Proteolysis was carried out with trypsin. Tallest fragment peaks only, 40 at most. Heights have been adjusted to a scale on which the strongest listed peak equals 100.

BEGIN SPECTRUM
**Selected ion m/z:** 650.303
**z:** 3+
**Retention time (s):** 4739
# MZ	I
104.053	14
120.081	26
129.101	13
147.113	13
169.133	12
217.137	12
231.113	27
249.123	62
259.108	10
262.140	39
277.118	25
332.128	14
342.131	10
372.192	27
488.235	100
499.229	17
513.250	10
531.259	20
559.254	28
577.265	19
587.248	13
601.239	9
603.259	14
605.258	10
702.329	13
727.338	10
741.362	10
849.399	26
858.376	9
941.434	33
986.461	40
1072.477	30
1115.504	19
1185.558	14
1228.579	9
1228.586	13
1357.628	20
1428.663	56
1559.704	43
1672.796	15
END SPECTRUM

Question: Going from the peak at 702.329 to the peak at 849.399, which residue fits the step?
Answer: The spacing of 147.070 matches phenylalanine (F), whose residue mass is 147.068.

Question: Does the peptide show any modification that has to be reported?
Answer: No, none.

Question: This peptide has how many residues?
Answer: It contains 16 residues.

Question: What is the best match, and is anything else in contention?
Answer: EFLMAEIEHFVDPEDK 0.99

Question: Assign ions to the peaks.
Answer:
104.05: imm(M)
120.08: imm(F)
129.10: y1-H2O
147.11: y1
249.12: a2
259.11: b2-H2O
262.14: y2
277.12: b2
332.13: internal MAE
342.13: internal DPE
372.19: b3-H2O
488.24: y4
499.23: internal HFVD
513.25: internal EHFV
603.26: y5
702.33: y6
849.40: y7
986.46: y8
1115.50: y9
1228.59: y10
1357.63: y11
1428.66: y12
1559.70: y13
1672.80: y14